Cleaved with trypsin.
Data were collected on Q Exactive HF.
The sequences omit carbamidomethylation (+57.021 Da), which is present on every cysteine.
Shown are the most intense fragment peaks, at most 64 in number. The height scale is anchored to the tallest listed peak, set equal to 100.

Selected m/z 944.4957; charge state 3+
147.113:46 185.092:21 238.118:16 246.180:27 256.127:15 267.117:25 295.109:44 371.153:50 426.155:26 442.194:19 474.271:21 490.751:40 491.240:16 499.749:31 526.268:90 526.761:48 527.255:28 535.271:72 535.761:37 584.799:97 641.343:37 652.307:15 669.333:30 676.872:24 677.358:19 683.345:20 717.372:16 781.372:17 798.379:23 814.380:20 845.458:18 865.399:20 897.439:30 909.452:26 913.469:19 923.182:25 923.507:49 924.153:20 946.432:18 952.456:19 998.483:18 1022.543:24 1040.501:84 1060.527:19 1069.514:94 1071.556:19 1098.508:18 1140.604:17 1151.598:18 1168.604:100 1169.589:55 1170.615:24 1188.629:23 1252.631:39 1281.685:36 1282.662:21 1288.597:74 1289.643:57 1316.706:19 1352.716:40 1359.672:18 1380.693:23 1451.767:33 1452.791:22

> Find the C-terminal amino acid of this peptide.
Lysine, symbol K.

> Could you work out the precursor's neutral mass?
Using (m/z − 1.00728) × 3, the mass is 2830.465 Da.

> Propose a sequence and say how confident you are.
1) SVRPNDEVTAVLAVQTELKECM(ox)VVK (confident)

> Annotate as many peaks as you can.
1168.604 = b11; 584.799 = b11^2; 1069.514 = b10; 526.268 = b10-H2O^2; 535.271 = b10^2; 526.761 = b10-NH3^2; 147.113 = y1; 490.751 = b9-H2O^2; 1352.716 = b13; 1252.631 = y10; 641.343 = b12^2; 1281.685 = b12; 1451.767 = b14; 499.749 = b9^2; 897.439 = b8; 669.333 = b6; 246.180 = y2; 909.452 = y7; 1022.543 = y8; 1170.615 = b21^2; 676.872 = b13^2; 1188.629 = y10-CH4SO; 1380.693 = y11; 798.379 = b7; 998.483 = b9; 845.458 = y7-CH4SO; 1151.598 = y9; 781.372 = y6; 1140.604 = a11; 491.240 = b9-NH3^2; 652.307 = y5

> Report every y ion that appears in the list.
y1, y2, y5, y6, y7, y8, y9, y10 and y11.

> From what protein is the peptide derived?
Prolactin-inducible protein (PIP, P12273), residues 45 to 69.

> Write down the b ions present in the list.
b6, b7, b8, b9, b10, b11, b12, b13, b14 and b21.

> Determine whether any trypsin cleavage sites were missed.
1; cleavage was missed after K19.